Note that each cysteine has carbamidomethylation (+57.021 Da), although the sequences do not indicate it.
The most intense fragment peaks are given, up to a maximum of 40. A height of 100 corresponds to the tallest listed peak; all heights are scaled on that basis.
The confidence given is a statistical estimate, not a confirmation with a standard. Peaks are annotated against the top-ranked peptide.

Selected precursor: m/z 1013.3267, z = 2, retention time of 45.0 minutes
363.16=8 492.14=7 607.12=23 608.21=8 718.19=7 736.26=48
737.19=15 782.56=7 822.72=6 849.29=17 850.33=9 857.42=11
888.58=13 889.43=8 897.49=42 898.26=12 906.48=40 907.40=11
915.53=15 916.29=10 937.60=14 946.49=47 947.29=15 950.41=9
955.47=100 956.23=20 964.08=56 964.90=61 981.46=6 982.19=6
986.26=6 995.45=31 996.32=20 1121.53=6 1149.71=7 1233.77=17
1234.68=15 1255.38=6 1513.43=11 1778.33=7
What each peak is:
* 363.16 = y3
* 492.14 = y4
* 607.12 = y5
* 736.26 = y6
* 849.29 = y7
* 1513.43 = y12
* 1778.33 = b14
* 718.19 = y6-H2O
* 964.08 = prec-H3PO4++
* 608.21 = y5 M+1
* 737.19 = y6 M+1
* 850.33 = y7 M+1
Rank 1: ES(+79.97)SES(+79.97)TNTT(+79.97)IEDEDTK (very low, 15%) or ES(+79.97)SES(+79.97)TNT(+79.97)TIEDEDTK (very low, 10%) or ESS(+79.97)ES(+79.97)TNTT(+79.97)IEDEDTK (very low, 10%) or ES(+79.97)SEST(+79.97)NTT(+79.97)IEDEDTK (very low, 10%)
Observed mass: 2024.639 Da

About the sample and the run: Taxon: Mus musculus. Sample details: material: hippocampus; time: 9 months of age; extract: TiO2-enriched phosphopeptides. The protein sample was treated with trypsin for digestion. The peptide ions were fragmented by CID; the mass spectrometer was LTQ Orbitrap Elite. Fragment tolerance: 0.5 m/z.